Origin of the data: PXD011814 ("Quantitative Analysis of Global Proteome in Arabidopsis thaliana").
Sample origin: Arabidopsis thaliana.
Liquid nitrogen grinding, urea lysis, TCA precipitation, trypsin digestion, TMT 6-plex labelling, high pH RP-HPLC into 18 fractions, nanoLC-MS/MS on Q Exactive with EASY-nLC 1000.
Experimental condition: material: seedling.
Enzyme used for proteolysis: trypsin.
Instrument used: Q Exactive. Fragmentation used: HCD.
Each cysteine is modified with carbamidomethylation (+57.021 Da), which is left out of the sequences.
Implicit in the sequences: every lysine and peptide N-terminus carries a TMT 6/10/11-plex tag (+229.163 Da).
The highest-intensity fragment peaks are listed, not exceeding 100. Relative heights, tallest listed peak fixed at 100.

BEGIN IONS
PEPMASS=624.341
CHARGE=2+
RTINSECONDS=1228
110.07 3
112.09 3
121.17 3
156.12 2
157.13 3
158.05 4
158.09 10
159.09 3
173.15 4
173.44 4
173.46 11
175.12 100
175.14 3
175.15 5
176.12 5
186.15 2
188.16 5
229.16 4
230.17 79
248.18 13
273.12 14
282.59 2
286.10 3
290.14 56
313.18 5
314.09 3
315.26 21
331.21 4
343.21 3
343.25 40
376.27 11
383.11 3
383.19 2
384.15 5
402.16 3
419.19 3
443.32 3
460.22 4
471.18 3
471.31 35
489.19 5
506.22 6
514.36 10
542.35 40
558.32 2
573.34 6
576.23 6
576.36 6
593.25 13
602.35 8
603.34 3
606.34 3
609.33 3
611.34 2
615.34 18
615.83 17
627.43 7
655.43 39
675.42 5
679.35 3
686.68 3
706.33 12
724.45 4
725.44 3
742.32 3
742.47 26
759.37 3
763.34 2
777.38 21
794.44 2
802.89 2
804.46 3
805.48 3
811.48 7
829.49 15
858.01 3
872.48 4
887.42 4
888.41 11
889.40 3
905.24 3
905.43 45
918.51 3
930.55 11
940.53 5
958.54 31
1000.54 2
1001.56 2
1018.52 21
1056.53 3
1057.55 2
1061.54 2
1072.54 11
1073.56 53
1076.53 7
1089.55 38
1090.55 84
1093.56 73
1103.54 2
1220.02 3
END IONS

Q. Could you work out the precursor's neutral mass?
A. Take the m/z, subtract 1.00728, multiply what remains by 2, and you get 1246.667 Da.

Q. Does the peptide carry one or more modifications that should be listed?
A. Negative.

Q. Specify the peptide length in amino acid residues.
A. Residue count: 9.

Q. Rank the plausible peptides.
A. LQALSSEDR
Confidence in the match: 0.99
Other candidates: none found

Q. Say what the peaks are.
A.
y1: 175.12
y2: 290.14
y3: 419.19
y4: 506.22
y5: 593.25
y6: 706.33
y7: 777.38
y8: 905.43
b1: 343.25
b2: 471.31
b3: 542.35
b4: 655.43
b5: 742.47
b6: 829.49
b7: 958.54
b8: 1073.56
y1-NH3: 158.09
y2-NH3: 273.12
y3-NH3: 402.16
y4-NH3: 489.19
y5-NH3: 576.23
y8-H2O: 887.42
y8-NH3: 888.41
b5-H2O: 724.45
b5-NH3: 725.44
b7-H2O: 940.53
b8-NH3: 1056.53
a1: 315.26
a2: 443.32
a3: 514.36
a4: 627.43
a7: 930.55
prec-H2O++: 615.34
prec-NH3++: 615.83
imm R-NH3: 112.09
intact tag: 230.17

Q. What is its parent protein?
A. Delta-1-pyrroline-5-carboxylate synthase A (P5CSA, P54887), residues 309 to 317; number of other genes with the same peptide: 6.